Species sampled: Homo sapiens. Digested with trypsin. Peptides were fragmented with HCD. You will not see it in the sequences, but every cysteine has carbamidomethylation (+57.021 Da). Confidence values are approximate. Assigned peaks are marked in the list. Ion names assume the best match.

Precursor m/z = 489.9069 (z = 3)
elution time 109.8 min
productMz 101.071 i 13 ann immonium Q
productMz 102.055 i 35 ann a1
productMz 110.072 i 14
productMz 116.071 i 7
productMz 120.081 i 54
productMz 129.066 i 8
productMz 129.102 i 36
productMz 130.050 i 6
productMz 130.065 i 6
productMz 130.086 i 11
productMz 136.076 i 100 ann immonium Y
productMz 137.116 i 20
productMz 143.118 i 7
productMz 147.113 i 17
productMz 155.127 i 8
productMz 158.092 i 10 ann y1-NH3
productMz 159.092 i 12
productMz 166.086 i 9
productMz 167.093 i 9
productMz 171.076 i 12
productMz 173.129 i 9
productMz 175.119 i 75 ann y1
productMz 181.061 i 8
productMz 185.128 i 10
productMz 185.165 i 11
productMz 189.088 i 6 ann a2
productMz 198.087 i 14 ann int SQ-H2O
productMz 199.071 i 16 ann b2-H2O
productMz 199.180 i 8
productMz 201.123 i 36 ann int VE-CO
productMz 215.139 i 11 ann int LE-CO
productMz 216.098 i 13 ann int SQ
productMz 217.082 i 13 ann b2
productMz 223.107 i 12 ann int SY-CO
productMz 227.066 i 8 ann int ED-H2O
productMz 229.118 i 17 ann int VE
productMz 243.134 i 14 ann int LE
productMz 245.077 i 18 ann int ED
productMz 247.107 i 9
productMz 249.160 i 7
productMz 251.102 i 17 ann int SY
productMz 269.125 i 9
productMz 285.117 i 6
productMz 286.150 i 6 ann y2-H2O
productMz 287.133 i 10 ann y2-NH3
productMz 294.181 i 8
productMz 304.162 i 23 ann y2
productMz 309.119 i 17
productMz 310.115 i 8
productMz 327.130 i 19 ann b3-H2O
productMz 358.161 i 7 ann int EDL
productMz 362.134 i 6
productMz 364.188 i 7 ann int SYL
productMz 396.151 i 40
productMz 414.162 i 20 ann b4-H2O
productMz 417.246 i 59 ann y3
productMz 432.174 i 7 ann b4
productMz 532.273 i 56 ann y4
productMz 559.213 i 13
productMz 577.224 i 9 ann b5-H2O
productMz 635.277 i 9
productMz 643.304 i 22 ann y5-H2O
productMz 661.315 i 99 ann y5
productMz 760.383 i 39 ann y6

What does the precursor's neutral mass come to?
Mass (neutral) 1466.699 Da, computed as (m/z − 1.00728) × 3.

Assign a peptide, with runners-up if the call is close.
  ESQSYLVEDLER (99%)

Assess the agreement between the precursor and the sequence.
The m/z should be 489.9036 in theory, so the error is +6.8 ppm.

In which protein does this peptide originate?
Apoptosis-associated speck-like protein containing a CARD (PYCARD, Q9ULZ3), residues 183 to 194.